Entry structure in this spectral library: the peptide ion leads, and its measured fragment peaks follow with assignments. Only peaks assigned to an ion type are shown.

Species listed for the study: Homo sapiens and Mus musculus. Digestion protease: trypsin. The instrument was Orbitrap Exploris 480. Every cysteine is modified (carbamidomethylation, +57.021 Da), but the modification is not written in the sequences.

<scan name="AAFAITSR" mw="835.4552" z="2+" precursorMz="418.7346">
<mzs>120.0805 143.0813 158.0922 175.1187 187.1438 189.0867 191.1176 215.1384 219.1124 245.1249 262.1507 290.1496 346.1718 361.1868 363.1986 458.2710 459.2546 476.2825 529.3082 530.2953 547.3195 676.3783 694.3876 765.4254</mzs>
<intensities>100 13 5 16 5 6 22 3 14 10 6 13 8 2 23 2 2 44 2 1 57 1 29 4</intensities>
<annotation>"imm F" "b2" "y1-NH3" "y1" "IT-CO internal" "TS internal" "AF-CO internal" "IT internal" "AF internal" "y2-NH3" "y2" "b3" "y3-NH3" "b4" "y3" "y4-H2O" "y4-NH3" "y4" "y5-H2O" "y5-NH3" "y5" "y6-H2O" "y6" "y7"</annotation>
</scan>
Match confidence: confident

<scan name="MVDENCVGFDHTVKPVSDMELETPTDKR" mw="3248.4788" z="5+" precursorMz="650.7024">
<mzs>120.0806 169.1334 175.1186 197.1282 203.1209 215.1025 215.1386 217.0817 231.1160 243.1334 245.0762 303.2137 308.6740 346.1434 359.1194 359.1982 399.1877 480.2615 519.1494 519.2891 616.3411 717.3880 801.3932 809.3948 846.4292 959.5145 1219.5964 1421.6635</mzs>
<intensities>35 11 18 13 100 8 19 17 19 11 16 48 23 6 7 12 7 5 5 5 52 25 11 8 27 15 4 5</intensities>
<annotation>"imm F" "PV-CO internal" "y1" "PV internal" "a2" "VD internal" "EL-CO internal" "TD internal" "b2" "EL internal" "DE internal" "y2" "y5^2" "b3" "DEN internal" "y6^2" "PVSD internal" "y8^2" "DENC internal" "y4" "y5" "y6" "y21^3" "y14^2" "y7" "y8" "y10" "y12"</annotation>
</scan>
Match confidence: confident

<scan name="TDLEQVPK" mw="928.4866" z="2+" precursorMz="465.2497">
<mzs>129.1019 147.1125 189.0866 217.0815 226.1545 244.1651 312.1550 330.1655 343.2338 357.1777 358.1591 371.1918 454.2638 470.2616 471.2940 486.2184 582.3234 587.2661 600.3350 686.3297 713.4192 828.4456</mzs>
<intensities>53 30 39 41 16 100 5 5 12 5 6 32 6 5 7 9 6 2 22 2 20 10</intensities>
<annotation>"y1-H2O" "y1" "a2" "b2" "y2-H2O" "y2" "b3-H2O" "b3" "y3" "EQV internal" "DLE internal" "LEQ internal" "y4-NH3" "LEQV internal" "y4" "DLEQ internal" "y5-H2O" "b5" "y5" "b6" "y6" "y7"</annotation>
</scan>
Match confidence: confident